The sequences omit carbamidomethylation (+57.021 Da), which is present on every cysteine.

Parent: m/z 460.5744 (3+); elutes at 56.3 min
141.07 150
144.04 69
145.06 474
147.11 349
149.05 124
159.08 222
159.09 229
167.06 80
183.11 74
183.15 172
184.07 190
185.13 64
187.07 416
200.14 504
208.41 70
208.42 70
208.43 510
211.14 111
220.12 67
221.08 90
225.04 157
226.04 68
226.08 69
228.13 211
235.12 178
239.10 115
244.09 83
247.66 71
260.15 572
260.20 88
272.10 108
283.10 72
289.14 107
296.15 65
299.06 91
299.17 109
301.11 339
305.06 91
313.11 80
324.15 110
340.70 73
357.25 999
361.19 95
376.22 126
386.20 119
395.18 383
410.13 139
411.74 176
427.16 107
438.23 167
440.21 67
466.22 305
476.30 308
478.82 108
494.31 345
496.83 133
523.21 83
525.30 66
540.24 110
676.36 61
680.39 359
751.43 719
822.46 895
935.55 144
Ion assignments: y1 +K 147.11, y2 +I 260.20, y3 +P 357.25, y4 +H 494.31, y4(2+) 247.66, y5 +W 680.39, y5(2+) 340.70, y6 +A 751.43, y6(2+) 376.22, y7 +A 822.46, y7(2+) 411.74, y8 +L 935.55, y9(2+) +N 525.30, b2 +GS 145.06, y4-H2O 476.30, b3-H2O 184.07, b4-H2O 313.11, b5-H2O 427.16, b6-H2O 540.24, int GE-CO 159.08, int PI-CO 183.15, int LA 185.13, int GE 187.07, int NL-CO 200.14, int PI 211.14, int EN-H2O 226.08, int NL 228.13, int HP 235.12, int EN 244.09, int GEN-H2O 283.10, int WH-CO 296.15, int NLA 299.17, int GEN 301.11, int WH 324.15, int AWH 395.18, int AAWH 466.22, immonium W 159.09
Match: GSGENLAAWHPIK (0.99)
PTMs: none
Chemical formula: C62H94N18O18
Mass error: +1.5 ppm
Share of listed intensity explained: 72%
Cleavages seen: 10 of 12
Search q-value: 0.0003
Measured neutral mass: 1378.701 Da
Residues whose order the peaks leave open: G1-S2, G3-E4

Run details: The sample was taken from Mus musculus. Sample conditions: material: cerebrospinal fluid. For digestion, trypsin was used. Fragment spectra were generated by HCD and measured on Q Exactive HF.